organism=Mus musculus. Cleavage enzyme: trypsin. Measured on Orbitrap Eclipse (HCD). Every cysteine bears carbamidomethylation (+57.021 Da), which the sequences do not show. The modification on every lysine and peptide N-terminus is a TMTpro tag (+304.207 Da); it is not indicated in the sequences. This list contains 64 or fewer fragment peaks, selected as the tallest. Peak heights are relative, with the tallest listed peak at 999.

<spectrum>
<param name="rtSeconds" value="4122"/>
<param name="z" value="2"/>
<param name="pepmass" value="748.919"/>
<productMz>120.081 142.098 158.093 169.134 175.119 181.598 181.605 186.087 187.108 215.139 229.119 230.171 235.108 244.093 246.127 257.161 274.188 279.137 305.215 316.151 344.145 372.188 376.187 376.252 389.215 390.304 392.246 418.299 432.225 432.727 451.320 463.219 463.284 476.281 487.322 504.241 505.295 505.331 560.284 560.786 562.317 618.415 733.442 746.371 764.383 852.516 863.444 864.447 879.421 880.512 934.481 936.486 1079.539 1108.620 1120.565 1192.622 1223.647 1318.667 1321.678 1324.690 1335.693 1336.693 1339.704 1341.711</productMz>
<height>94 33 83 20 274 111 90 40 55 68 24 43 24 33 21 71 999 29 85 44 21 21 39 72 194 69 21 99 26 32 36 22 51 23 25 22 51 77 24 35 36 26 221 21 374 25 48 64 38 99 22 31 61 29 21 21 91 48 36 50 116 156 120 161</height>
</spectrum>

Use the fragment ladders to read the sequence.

Precursor neutral mass is 1495.823 Da (m/z 748.919, charge state 2+).

Reading from the C-terminal end, the y series starts at water plus a proton (19.018):
y1 175.119: +156.101 = R
y2 274.188: +99.069 = V
y3 389.215: +115.027 = D
y4 504.241: +115.026 = D
y ion 879.421: +375.180 = a gap of unknown composition
y ion 1079.539: +200.118 = a gap that may be L/I + S, or T + V (this step gives no order)
MH+ exceeds the last y ion by 417.29, corresponding to L/I with the terminal +304.21

The b series is read from the N-terminus and starts from a proton (1.007):
b1 418.299: +417.292 = L/I with the terminal +304.21
b2 505.331: +87.032 = S
b3 618.415: +113.084 = L/I
b4 733.442: +115.027 = D
b5 880.512: +147.070 = F
b7 1108.620: +228.108 = a gap that may be D + L/I, or E + V, or M + P (this step gives no order)
b8 1223.647: +115.027 = D
Difference between MH+ less water and the last b ion: 255.17 = a gap that may be R + V (this step gives no order)

Across the two ladders, b 880.512 to the complement of y 504.241: 113.09 = L/I

The matched peptide is LSLDFLDDVR, calculated mass 1495.821 Da. The masses do not tell L from I, so that choice is not read from the ladders.

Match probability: 99%
Annotation:
120.08 → immonium F
158.09 → y1-17
175.12 → y1
229.12 → int. LD
257.16 → y2-17
274.19 → y2
305.22 → cleaved tag
316.15 → int. SLD
344.15 → int. LDD
372.19 → y3-17
376.19 → int. LDF
389.22 → y3
390.30 → a1
418.30 → b1
463.22 → int. SLDF
487.32 → b2-18
504.24 → y4
505.33 → b2
618.42 → b3
733.44 → b4
852.52 → a5
879.42 → y7
880.51 → b5
1079.54 → y9
1108.62 → b7
1223.65 → b8